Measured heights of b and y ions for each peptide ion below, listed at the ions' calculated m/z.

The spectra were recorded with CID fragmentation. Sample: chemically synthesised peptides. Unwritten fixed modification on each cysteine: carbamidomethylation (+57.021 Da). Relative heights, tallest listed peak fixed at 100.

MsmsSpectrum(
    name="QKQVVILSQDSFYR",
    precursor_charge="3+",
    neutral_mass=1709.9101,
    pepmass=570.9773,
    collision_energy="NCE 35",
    peaks=[(175.119, 6, "y1"), (242.648, 1, "b4^2+"), (243.129, 1, "y3^2+"), (257.161, 1, "b2"), (292.182, 3, "b5^2+"), (338.182, 24, "y2"), (344.158, 2, "y5^2+"), (348.724, 27, "b6^2+"), (385.219, 4, "b3"), (405.266, 45, "b7^2+"), (408.188, 14, "y6^2+"), (448.782, 33, "b8^2+"), (451.704, 56, "y7^2+"), (484.288, 7, "b4"), (485.251, 21, "y3"), (508.246, 71, "y8^2+"), (512.811, 43, "b9^2+"), (564.788, 59, "y9^2+"), (570.325, 1, "b10^2+"), (572.283, 2, "y4"), (583.356, 12, "b5"), (613.841, 29, "b11^2+"), (614.322, 29, "y10^2+"), (663.856, 2, "y11^2+"), (687.310, 100, "y5"), (687.375, 100, "b12^2+"), (696.440, 44, "b6"), (727.886, 3, "y12^2+"), (768.906, 12, "b13^2+"), (809.524, 21, "b7"), (815.368, 42, "y6"), (896.556, 6, "b8"), (902.400, 74, "y7"), (1015.484, 14, "y8"), (1024.615, 1, "b9"), (1128.568, 2, "y9")]
)

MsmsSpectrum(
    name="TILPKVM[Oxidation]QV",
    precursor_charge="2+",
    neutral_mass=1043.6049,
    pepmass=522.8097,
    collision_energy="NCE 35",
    peaks=[(215.139, 48, "b2"), (246.145, 3, "y2"), (277.189, 1, "b5^2+"), (310.675, 1, "y5^2+"), (328.223, 38, "b3"), (359.202, 3, "y6^2+"), (393.180, 3, "y3"), (415.744, 63, "y7^2+"), (425.276, 1, "b4"), (464.270, 32, "b8^2+"), (492.249, 1, "y4"), (553.371, 1, "b5"), (620.344, 1, "y5"), (652.439, 1, "b6"), (717.396, 100, "y6"), (799.475, 6, "b7"), (830.480, 66, "y7"), (927.533, 1, "b8"), (943.565, 1, "y8")]
)

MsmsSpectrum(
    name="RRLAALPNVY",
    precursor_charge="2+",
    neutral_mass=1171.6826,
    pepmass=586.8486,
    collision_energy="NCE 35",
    peaks=[(182.081, 3, "y1"), (281.150, 4, "y2"), (284.688, 2, "b5^2+"), (313.210, 5, "b2"), (341.230, 4, "b6^2+"), (389.756, 5, "b7^2+"), (395.193, 1, "y3"), (426.294, 2, "b3"), (446.777, 100, "b8^2+"), (492.245, 23, "y4"), (496.312, 60, "b9^2+"), (497.331, 8, "b4"), (568.368, 11, "b5"), (605.329, 3, "y5"), (676.366, 1, "y6"), (681.452, 19, "b6"), (747.404, 1, "y7"), (778.505, 1, "b7"), (860.488, 4, "y8"), (892.548, 5, "b8"), (991.616, 2, "b9"), (1016.589, 2, "y9")]
)

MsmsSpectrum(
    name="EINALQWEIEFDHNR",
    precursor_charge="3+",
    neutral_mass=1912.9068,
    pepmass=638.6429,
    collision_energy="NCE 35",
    peaks=[(213.614, 1, "y3^2+"), (243.134, 1, "b2"), (271.128, 1, "y4^2+"), (289.162, 1, "y2"), (344.662, 1, "y5^2+"), (357.177, 1, "b3"), (409.183, 2, "y6^2+"), (426.221, 1, "y3"), (428.214, 2, "b4"), (465.725, 2, "y7^2+"), (530.246, 7, "y8^2+"), (541.248, 1, "y4"), (541.298, 1, "b5"), (623.286, 35, "y9^2+"), (669.357, 1, "b6"), (687.315, 65, "y10^2+"), (688.316, 11, "y5"), (743.857, 100, "y11^2+"), (779.376, 25, "y12^2+"), (813.383, 1, "b13^2+"), (817.359, 1, "y6"), (836.397, 35, "y13^2+"), (855.436, 1, "b7"), (870.405, 1, "b14^2+"), (892.939, 1, "y14^2+"), (984.479, 1, "b8"), (1059.485, 1, "y8"), (1226.605, 1, "b10"), (1245.565, 1, "y9")]
)

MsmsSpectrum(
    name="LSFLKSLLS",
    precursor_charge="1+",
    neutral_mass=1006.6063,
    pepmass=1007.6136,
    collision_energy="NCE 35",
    peaks=[(348.192, 4, "b3"), (419.250, 1, "y4"), (461.276, 7, "b4"), (547.345, 4, "y5"), (589.371, 6, "b5"), (660.429, 3, "y6"), (676.403, 9, "b6"), (789.487, 29, "b7"), (807.497, 2, "y7"), (894.529, 1, "y8"), (902.571, 100, "b8")]
)

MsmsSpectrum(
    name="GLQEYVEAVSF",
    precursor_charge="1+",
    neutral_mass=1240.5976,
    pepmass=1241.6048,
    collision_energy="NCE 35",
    peaks=[(352.187, 1, "y3"), (423.224, 1, "y4"), (428.214, 1, "b4"), (552.266, 1, "y5"), (591.277, 1, "b5"), (651.335, 1, "y6"), (690.346, 5, "b6"), (814.398, 1, "y7"), (819.388, 6, "b7"), (890.425, 25, "b8"), (943.441, 1, "y8"), (989.494, 100, "b9"), (1071.499, 1, "y9"), (1076.526, 34, "b10")]
)

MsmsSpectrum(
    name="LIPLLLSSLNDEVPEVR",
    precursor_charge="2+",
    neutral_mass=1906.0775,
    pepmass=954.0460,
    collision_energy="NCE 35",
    peaks=[(274.187, 5, "y2"), (324.228, 2, "b3"), (403.230, 1, "y3"), (437.312, 3, "b4"), (479.235, 1, "y8^2+"), (500.283, 100, "y4"), (550.396, 5, "b5"), (599.351, 13, "y5"), (663.480, 7, "b6"), (679.352, 1, "y12^2+"), (728.394, 7, "y6"), (735.894, 1, "y13^2+"), (750.512, 5, "b7"), (792.436, 1, "y14^2+"), (837.544, 6, "b8"), (840.962, 51, "y15^2+"), (843.421, 8, "y7"), (897.504, 1, "y16^2+"), (957.464, 1, "y8"), (1064.671, 5, "b10"), (1070.548, 9, "y9"), (1157.580, 14, "y10"), (1179.698, 3, "b11"), (1244.612, 16, "y11"), (1308.741, 9, "b12"), (1357.696, 7, "y12"), (1407.809, 89, "b13"), (1470.780, 2, "y13"), (1504.862, 1, "b14"), (1583.864, 1, "y14"), (1633.905, 1, "b15"), (1680.917, 1, "y15"), (1732.973, 5, "b16")]
)

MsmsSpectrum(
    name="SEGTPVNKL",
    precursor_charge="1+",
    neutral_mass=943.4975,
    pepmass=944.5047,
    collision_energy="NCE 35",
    peaks=[(374.240, 18, "y3"), (375.151, 4, "b4"), (473.308, 2, "y4"), (570.361, 100, "y5"), (571.272, 17, "b6"), (671.409, 10, "y6"), (685.315, 9, "b7"), (728.430, 64, "y7"), (813.410, 45, "b8"), (857.473, 1, "y8")]
)

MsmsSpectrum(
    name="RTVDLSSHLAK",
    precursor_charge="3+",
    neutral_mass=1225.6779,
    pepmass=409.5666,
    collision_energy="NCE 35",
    peaks=[(147.113, 8, "y1"), (166.121, 1, "y3^2+"), (179.116, 1, "b3^2+"), (218.150, 6, "y2"), (234.650, 5, "y4^2+"), (236.629, 1, "b4^2+"), (258.156, 2, "b2"), (278.166, 9, "y5^2+"), (293.171, 1, "b5^2+"), (321.682, 20, "y6^2+"), (331.234, 9, "y3"), (336.687, 6, "b6^2+"), (357.224, 12, "b3"), (378.224, 59, "y7^2+"), (380.203, 2, "b7^2+"), (435.738, 3, "y8^2+"), (448.733, 21, "b8^2+"), (468.293, 12, "y4"), (472.251, 100, "b4"), (485.272, 6, "y9^2+"), (505.275, 27, "b9^2+"), (535.796, 1, "y10^2+"), (540.793, 21, "b10^2+"), (555.325, 28, "y5"), (585.336, 28, "b5"), (642.357, 32, "y6"), (672.367, 5, "b6"), (755.441, 2, "y7"), (759.400, 4, "b7"), (870.468, 1, "y8"), (896.458, 1, "b8"), (969.536, 1, "y9"), (1009.543, 1, "b9")]
)

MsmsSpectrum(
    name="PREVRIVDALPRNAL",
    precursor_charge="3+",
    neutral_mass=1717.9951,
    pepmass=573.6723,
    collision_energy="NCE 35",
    peaks=[(192.106, 1, "b3^2+"), (203.139, 1, "y2"), (237.145, 2, "y4^2+"), (241.640, 1, "b4^2+"), (254.161, 9, "b2"), (285.672, 2, "y5^2+"), (317.182, 1, "y3"), (319.690, 11, "b5^2+"), (342.214, 1, "y6^2+"), (376.232, 2, "b6^2+"), (383.204, 10, "b3"), (425.767, 6, "b7^2+"), (435.246, 2, "y8^2+"), (473.283, 2, "y4"), (482.272, 2, "b4"), (483.280, 100, "b8^2+"), (518.799, 15, "b9^2+"), (541.322, 17, "y10^2+"), (570.336, 1, "y5"), (575.341, 1, "b10^2+"), (619.372, 1, "y11^2+"), (638.373, 1, "b5"), (668.907, 38, "y12^2+"), (683.420, 8, "y6"), (701.917, 1, "b12^2+"), (733.428, 18, "y13^2+"), (751.457, 3, "b6"), (754.457, 67, "y7"), (794.458, 13, "b14^2+"), (811.478, 14, "y14^2+"), (850.526, 1, "b7"), (869.484, 8, "y8"), (965.553, 1, "b8"), (968.552, 3, "y9"), (1036.590, 1, "b9"), (1081.636, 3, "y10"), (1149.674, 1, "b10"), (1246.727, 1, "b11")]
)

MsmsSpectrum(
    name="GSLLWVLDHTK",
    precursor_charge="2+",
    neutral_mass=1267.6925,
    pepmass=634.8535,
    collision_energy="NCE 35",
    peaks=[(248.160, 5, "y2"), (258.145, 13, "b3"), (307.169, 1, "y5^2+"), (356.703, 1, "y6^2+"), (371.229, 12, "b4"), (385.219, 12, "y3"), (449.743, 4, "y7^2+"), (500.246, 32, "y4"), (506.285, 17, "y8^2+"), (511.277, 2, "b9^2+"), (557.308, 16, "b5"), (561.801, 1, "b10^2+"), (562.827, 13, "y9^2+"), (606.343, 3, "y10^2+"), (613.330, 44, "y5"), (656.377, 11, "b6"), (712.399, 70, "y6"), (769.461, 9, "b7"), (884.488, 5, "b8"), (898.478, 100, "y7"), (1011.562, 15, "y8"), (1021.547, 10, "b9"), (1122.594, 6, "b10"), (1124.646, 1, "y9")]
)

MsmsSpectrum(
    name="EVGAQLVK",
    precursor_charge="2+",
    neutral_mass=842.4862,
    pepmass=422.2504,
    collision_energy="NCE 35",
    peaks=[(147.113, 76, "y1"), (229.118, 13, "b2"), (244.166, 1, "y4^2+"), (246.181, 60, "y2"), (279.684, 1, "y5^2+"), (286.140, 1, "b3"), (308.195, 29, "y6^2+"), (357.177, 1, "b4"), (357.729, 1, "y7^2+"), (359.265, 38, "y3"), (485.235, 1, "b5"), (487.324, 100, "y4"), (558.361, 6, "y5"), (598.320, 5, "b6"), (615.382, 76, "y6"), (697.388, 4, "b7")]
)

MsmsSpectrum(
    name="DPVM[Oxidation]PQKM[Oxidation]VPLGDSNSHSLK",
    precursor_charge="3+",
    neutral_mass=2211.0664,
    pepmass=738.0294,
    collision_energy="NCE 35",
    peaks=[(213.087, 1, "b2"), (260.197, 1, "y2"), (286.164, 1, "y5^2+"), (312.155, 3, "b3"), (343.185, 1, "y6^2+"), (347.229, 3, "y3"), (386.701, 4, "y7^2+"), (444.215, 2, "y8^2+"), (459.191, 11, "b4"), (472.725, 5, "y9^2+"), (480.220, 17, "b8^2+"), (484.288, 4, "y4"), (529.754, 20, "b9^2+"), (556.244, 2, "b5"), (571.320, 4, "y5"), (577.794, 100, "y11^2+"), (578.280, 100, "b10^2+"), (627.328, 8, "y12^2+"), (634.823, 14, "b11^2+"), (663.333, 7, "b12^2+"), (684.302, 8, "b6"), (685.363, 7, "y6"), (700.846, 9, "y13^2+"), (764.893, 4, "y14^2+"), (772.395, 10, "y7"), (812.397, 10, "b7"), (821.384, 2, "b15^2+"), (828.922, 5, "y15^2+"), (887.422, 11, "y8"), (933.430, 7, "b17^2+"), (944.443, 36, "y9"), (950.966, 22, "y17^2+"), (959.432, 5, "b8"), (976.946, 5, "b18^2+"), (1000.501, 6, "y18^2+"), (1033.488, 11, "b19^2+"), (1049.027, 2, "y19^2+"), (1057.527, 26, "y10"), (1058.501, 30, "b9"), (1154.580, 62, "y11"), (1155.554, 43, "b10"), (1253.648, 1, "y12"), (1268.638, 1, "b11"), (1325.659, 1, "b12"), (1400.684, 1, "y13"), (1440.686, 1, "b13"), (1528.779, 1, "y14"), (1641.761, 1, "b15")]
)